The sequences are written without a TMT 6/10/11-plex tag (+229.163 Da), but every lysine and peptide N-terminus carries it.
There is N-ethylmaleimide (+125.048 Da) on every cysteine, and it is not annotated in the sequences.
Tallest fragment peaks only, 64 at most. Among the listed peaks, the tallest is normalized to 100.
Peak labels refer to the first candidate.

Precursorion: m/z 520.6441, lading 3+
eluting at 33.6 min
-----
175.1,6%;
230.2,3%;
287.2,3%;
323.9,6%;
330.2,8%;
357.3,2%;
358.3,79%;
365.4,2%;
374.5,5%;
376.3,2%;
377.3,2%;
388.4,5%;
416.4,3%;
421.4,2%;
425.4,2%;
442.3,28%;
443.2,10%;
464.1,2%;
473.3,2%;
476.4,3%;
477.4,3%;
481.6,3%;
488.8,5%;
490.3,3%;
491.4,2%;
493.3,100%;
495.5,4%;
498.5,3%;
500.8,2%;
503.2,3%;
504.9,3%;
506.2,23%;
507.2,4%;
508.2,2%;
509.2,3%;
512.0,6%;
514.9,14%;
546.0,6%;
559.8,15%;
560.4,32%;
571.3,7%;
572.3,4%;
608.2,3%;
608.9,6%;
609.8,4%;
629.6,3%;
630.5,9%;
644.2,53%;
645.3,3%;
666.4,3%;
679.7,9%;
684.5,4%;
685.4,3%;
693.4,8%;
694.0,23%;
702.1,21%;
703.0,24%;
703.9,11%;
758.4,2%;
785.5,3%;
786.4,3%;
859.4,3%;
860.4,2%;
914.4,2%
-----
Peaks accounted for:
175.1  y_1
442.3  y_4
571.3  y_5
785.5  y_7
914.4  y_8
490.3  b_2
495.5  b_6^2+
559.8  b_7^2+
644.2  b_9^2+
693.4  b_10^2+
514.9  parent-H2O^3+
443.2  y_4 M+1
572.3  y_5 M+1
ID: LFRETIEPAVR
Reliability: near certain
Other possibilities: nothing close
Mods: only the fixed ones | Monoisotopic mass: 1558.9034 Da | Precursor mass error: +4.5 ppm | Explained intensity: 25% | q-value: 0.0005 | Observed mass: 1558.910 Da | Order taken from the database: L1-F2, T5-I6, P8-A9

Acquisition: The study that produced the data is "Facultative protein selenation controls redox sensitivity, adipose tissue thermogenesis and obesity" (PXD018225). Biological source: Mus musculus. The study developed a mass spectrometric method to detect selenium incorporated into proteins in place of sulfur, focusing on thermogenic adipose tissue in mice. It examined facultative selenocysteine incorporation at cysteine sites such as UCP1 C253 and the effect of dietary selenium supplementation. Proteolysis was carried out with trypsin. Spectra from LTQ Orbitrap Velos, fragmentation method CID. Fragment masses are of low resolution, good to about 0.5 m/z.